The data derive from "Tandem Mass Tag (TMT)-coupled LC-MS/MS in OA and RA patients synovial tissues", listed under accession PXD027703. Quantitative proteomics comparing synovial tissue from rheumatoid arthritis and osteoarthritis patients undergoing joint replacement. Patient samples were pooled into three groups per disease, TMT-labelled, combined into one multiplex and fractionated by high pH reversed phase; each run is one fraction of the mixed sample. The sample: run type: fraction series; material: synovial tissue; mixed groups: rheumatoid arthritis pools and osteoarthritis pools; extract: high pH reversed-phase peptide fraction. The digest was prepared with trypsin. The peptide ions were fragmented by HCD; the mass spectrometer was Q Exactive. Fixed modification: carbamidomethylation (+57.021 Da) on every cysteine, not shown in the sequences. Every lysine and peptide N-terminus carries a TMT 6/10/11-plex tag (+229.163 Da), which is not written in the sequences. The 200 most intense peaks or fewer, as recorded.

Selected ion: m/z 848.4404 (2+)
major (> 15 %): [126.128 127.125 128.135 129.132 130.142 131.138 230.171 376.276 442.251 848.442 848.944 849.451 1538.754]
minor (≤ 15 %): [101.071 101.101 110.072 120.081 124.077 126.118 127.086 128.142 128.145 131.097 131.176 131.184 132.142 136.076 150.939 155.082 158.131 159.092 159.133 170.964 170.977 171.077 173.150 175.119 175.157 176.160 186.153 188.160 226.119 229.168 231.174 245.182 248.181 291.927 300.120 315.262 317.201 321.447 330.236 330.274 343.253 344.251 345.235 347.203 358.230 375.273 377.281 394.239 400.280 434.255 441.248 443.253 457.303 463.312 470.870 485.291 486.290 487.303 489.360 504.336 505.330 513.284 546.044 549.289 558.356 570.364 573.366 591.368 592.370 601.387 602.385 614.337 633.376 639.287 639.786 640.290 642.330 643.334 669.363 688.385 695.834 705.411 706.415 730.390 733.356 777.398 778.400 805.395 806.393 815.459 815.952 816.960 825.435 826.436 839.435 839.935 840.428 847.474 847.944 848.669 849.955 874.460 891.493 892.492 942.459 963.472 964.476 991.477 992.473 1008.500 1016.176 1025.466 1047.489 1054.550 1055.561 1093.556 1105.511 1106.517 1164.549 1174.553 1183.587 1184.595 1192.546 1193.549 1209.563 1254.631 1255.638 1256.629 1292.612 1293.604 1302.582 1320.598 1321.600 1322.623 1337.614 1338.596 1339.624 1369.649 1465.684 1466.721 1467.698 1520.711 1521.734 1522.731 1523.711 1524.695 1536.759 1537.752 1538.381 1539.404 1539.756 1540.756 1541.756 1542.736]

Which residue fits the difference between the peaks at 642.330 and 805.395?
The residue mass of tyrosine (Y) is 163.063, which matches the gap of 163.065.

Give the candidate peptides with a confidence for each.
PDAEYWNSQK, probability 99%

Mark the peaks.
y1 at 376.276, y2 at 504.336, y3 at 591.368, y4 at 705.411, y5 at 891.493, y6 at 1054.550, y7 at 1183.587, y8 at 1254.631, y9 at 1369.649, b2 at 442.251, b3 at 513.284, b4 at 642.330, b5 at 805.395, b6 at 991.477, b7 at 1105.511, b8 at 1192.546, b9 at 1320.598, y2-NH3 at 487.303, y3-H2O at 573.366, y4-NH3 at 688.385, y5-NH3 at 874.460, b8-H2O at 1174.553, b9-H2O at 1302.582, a3 at 485.291, a4 at 614.337, a5 at 777.398, a6 at 963.472, a8 at 1164.549, a9 at 1292.612, p-H2O++ at 839.435, p-NH3++ at 839.935, p++ at 848.442, imm. Q at 101.071, imm. Y at 136.076, imm. W at 159.092, intact tag at 230.171, tag reporter at 126.118, tag reporter at 126.128, tag reporter at 127.125, tag reporter at 128.135, tag reporter at 128.142, tag reporter at 129.132, tag reporter at 130.142, tag reporter at 131.138, tag reporter 13C at 132.142, intact tag 13C at 231.174, y1 13C at 377.281, b2 13C at 443.253, y3 13C at 592.370, b4 13C at 643.334, y4 13C at 706.415, a5 13C at 778.400, b5 13C at 806.393, p++ 13C at 848.944, p++ 13C2 at 849.451, p++ 13C3 at 849.955, y5 13C at 892.492, a6 13C at 964.476, b6 13C at 992.473, y6 13C at 1055.561, b7 13C at 1106.517, y7 13C at 1184.595, b8 13C at 1193.549, y8 13C at 1255.638, a9 13C at 1293.604, b9 13C at 1321.600

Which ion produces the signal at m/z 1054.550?
The peak at m/z 1054.550 belongs to y6, i.e. the last 6 residues (YWNSQK), charge 1+.

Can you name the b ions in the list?
b2, b3, b4, b5, b6, b7, b8 and b9.